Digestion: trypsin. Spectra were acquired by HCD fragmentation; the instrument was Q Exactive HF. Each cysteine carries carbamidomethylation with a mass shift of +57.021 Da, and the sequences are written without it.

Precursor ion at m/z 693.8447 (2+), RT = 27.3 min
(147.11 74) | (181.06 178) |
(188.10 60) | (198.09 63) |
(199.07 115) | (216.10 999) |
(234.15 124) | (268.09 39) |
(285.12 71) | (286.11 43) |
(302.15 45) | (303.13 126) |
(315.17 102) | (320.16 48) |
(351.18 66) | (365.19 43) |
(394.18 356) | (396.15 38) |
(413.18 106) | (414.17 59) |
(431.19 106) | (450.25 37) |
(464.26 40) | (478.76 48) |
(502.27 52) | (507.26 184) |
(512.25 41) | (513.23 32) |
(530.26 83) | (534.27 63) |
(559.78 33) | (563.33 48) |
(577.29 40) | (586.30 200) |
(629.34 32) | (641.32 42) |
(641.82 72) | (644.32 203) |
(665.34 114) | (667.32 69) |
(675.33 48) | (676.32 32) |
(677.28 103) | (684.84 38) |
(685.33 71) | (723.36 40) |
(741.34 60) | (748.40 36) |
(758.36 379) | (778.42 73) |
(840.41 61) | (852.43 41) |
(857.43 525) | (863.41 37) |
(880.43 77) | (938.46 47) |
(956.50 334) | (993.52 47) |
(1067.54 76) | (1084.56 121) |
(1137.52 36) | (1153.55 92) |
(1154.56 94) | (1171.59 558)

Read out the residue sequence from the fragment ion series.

Converting the precursor at m/z 693.8447 (2+) to neutral mass gives 1385.675 Da.

y series read C-terminus first; origin at water plus a proton (19.018):
y1 147.11: +128.09 = K
y2 234.15: +87.04 = S
y3 394.18: +160.03 = C(+57.02)
y4 507.26: +113.08 = L/I
y5 644.32: +137.06 = H
y6 758.36: +114.04 = N
y7 857.43: +99.07 = V
y8 956.50: +99.07 = V
y9 1084.56: +128.06 = Q
y10 1171.59: +87.03 = S
Between the last y ion and the whole peptide (MH+): 215.09 = a mass that would fit N + T, or Q + S

Stepping through the b ions from the N-terminus, beginning from a proton (1.007):
b2 216.10: +215.09 = a mass that would fit N + T, or Q + S
b3 303.13: +87.03 = S
b4 431.19: +128.06 = Q
b5 530.26: +99.07 = V
b ion 880.43: +350.17 = an open gap
b ion 993.52: +113.09 = L/I
b ion 1153.55: +160.03 = C(+57.02)
Between the last b ion and the whole peptide (MH+ - H2O): 215.12 = a mass that would fit K + S

Partial sequence: <215.09>SQVVNHLCSK. L is written for L/I.

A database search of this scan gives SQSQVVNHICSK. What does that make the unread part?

SQ weighs 215.091, for the gap of 215.09.
The whole peptide comes to 1385.672 Da, against 1385.675 measured.

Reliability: near certain
Fragment ions: 216.10: b2+, 1171.59: y10+, 857.43: y7+, 758.36: y6+, 394.18: y3+, 956.50: y8+, 644.32: y5+, 586.30: y10++, 507.26: y4+, 303.13: b3+, 234.15: y2+, 1084.56: y9+, 199.07: b2-NH3+, 431.19: b4+, 413.18: b4-H2O+, 315.17: int(SQV), 1154.56: y10-NH3+, 1153.55: b10+, 530.26: b5+, 880.43: b8+, 1067.54: y9-NH3+, 147.11: y1+, 641.82: y11-NH3++, 285.12: b3-H2O+, 685.33: prec-NH3++, 351.18: int(VNH), 534.27: y9-NH3++, 198.09: b2-H2O+, 840.41: y7-NH3+, 188.10: a2+, 741.34: y6-NH3+, 414.17: b4-NH3+, 502.27: a5+, 478.76: y8++, 993.52: b9+, 365.19: int(NHI), 286.11: b3-NH3+, 641.32: y11-H2O++, 512.25: b5-H2O+, 852.43: a8+, 577.29: y10-H2O++, 464.26: int(VNHI), 684.84: prec-H2O++, 450.25: int(VVNH), 863.41: b8-NH3+, 513.23: b5-NH3+